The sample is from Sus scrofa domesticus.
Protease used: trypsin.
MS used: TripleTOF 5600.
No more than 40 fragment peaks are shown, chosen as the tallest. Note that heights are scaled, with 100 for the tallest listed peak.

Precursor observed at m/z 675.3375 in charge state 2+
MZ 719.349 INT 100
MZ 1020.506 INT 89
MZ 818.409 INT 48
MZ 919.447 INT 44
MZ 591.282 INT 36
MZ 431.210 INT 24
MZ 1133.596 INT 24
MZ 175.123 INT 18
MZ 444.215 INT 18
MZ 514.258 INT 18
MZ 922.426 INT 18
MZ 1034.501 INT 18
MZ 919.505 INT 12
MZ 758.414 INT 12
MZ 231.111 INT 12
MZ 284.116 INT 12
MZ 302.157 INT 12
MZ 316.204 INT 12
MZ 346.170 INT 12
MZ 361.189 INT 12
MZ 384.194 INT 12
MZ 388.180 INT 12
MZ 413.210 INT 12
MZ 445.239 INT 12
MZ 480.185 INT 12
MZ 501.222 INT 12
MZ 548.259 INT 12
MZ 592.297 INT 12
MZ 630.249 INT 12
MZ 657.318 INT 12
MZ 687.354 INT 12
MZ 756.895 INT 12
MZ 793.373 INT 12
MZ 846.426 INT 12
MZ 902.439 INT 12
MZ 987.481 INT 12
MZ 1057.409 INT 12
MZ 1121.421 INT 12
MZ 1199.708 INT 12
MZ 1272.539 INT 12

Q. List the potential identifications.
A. DTITTVQFPGDR (confidence 0.99)

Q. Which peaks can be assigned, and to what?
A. y_4 = 444.215, y_5 = 591.282, y_6 = 719.349, y_7 = 818.409, y_8 = 919.447, y_9 = 1020.506, y_10 = 1133.596, b_4 = 431.210, y_8-NH3 = 902.439, b_4-H2O = 413.210, b_5-H2O = 514.258

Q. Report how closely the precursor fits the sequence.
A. theoretical_mz=675.3384; error=-1.4 ppm.

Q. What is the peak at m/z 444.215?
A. You are looking at y_4 at m/z 444.215, which corresponds to the last 4 residues (PGDR), charge 1+.

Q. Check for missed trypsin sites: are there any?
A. Count: 0.

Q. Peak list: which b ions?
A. b4.